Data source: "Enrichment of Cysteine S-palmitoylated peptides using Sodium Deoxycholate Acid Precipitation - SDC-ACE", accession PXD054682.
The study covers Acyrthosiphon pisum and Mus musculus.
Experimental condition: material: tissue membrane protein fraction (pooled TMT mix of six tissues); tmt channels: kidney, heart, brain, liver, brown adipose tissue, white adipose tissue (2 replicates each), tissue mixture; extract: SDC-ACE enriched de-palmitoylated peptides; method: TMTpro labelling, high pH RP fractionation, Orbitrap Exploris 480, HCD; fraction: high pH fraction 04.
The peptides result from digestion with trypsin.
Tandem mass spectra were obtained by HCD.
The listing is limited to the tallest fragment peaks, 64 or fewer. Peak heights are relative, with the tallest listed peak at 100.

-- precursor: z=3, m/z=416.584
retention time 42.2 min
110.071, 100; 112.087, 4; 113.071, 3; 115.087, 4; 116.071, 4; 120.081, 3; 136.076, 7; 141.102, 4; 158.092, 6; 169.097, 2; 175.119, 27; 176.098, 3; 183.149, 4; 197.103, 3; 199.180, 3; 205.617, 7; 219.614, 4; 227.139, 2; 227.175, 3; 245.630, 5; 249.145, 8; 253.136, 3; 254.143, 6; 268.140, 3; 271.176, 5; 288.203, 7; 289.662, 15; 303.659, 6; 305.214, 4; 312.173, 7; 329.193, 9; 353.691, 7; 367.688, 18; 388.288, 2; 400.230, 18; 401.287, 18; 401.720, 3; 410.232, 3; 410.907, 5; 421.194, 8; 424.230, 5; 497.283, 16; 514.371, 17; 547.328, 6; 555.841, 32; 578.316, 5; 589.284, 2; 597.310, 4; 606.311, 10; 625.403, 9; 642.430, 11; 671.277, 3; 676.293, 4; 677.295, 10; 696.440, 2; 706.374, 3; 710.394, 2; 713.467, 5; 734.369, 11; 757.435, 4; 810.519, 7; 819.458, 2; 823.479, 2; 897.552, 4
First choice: HGRSPAQILLR
Confidence: near certain
Modifications: none
Elemental formula: C54H94N20O14
Explained intensity: 67%
Bonds covered: 9 of 10
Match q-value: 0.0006
Protein: Aldo-keto reductase family 1 member A1 (Akr1a1, Q9JII6)
Protein's organism: Mus musculus
Precursor neutral mass: 1246.730 Da
Stretches of unproven order: G2-R3
Peaks accounted for: 175.119 y1, 288.203 y2, 401.287 y3, 514.371 y4, 642.430 y5, 713.467 y6, 810.519 y7, 897.552 y8, 555.841 y10++, 176.098 b3++, 219.614 b4++, 268.140 b5++, 606.311 b6, 303.659 b6++, 734.369 b7, 367.688 b7++, 424.230 b8++, 158.092 y1-NH3, 271.176 y2-NH3, 625.403 y5-NH3, 696.440 y6-NH3, 547.328 y10-NH3++, 421.194 b4-NH3, 589.284 b6-NH3, 578.316 a6, 706.374 a7, 410.907 p-NH3+++, 141.102 PA-CO internal, 169.097 PA internal, 199.180 IL-CO internal, 227.175 IL internal, 110.071 imm. H, 112.087 imm. R-NH3